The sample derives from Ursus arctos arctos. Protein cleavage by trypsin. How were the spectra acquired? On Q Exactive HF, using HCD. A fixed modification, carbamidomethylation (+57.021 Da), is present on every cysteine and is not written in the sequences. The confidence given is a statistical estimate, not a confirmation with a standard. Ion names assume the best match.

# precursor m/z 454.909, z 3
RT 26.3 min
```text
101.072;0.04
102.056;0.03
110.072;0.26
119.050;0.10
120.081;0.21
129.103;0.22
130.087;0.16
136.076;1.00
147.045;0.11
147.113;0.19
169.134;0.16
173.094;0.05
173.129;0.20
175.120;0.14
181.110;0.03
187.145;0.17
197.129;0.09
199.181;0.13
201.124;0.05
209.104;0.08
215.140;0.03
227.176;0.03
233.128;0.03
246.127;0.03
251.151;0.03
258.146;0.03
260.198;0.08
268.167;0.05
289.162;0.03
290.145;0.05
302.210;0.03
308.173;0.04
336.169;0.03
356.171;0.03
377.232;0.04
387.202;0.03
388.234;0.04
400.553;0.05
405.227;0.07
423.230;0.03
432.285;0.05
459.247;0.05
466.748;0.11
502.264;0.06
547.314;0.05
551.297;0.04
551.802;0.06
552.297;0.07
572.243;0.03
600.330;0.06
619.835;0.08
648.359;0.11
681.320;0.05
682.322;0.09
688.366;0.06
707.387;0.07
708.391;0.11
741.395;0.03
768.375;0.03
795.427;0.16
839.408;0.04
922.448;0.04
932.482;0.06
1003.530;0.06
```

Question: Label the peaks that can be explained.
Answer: 147.11 y1; 260.20 y2; 432.29 y4; 547.31 y5; 648.36 y6; 795.43 y7; 932.48 y8; 466.75 y8 2+; 1003.53 y9; 502.26 y9 2+; 551.80 y10 2+; 600.33 y11 2+; 400.55 y11 3+; 129.10 y1-H2O; 130.09 y1-NH3; 233.13 a2; 169.13 int PV-CO; 173.09 int AT; 181.11 int AH-CO; 187.15 int TL-CO; 197.13 int PV; 209.10 int AH; 215.14 int TL; 268.17 int PVA; 308.17 int VAH; 356.17 int AHF; 405.23 int PVAH; 552.30 int PVAHF; 110.07 immonium H; 120.08 immonium F; 136.08 immonium Y

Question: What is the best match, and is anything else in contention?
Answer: YPVAHFTDATLK
Assignment confidence: 99%
Other contenders: none close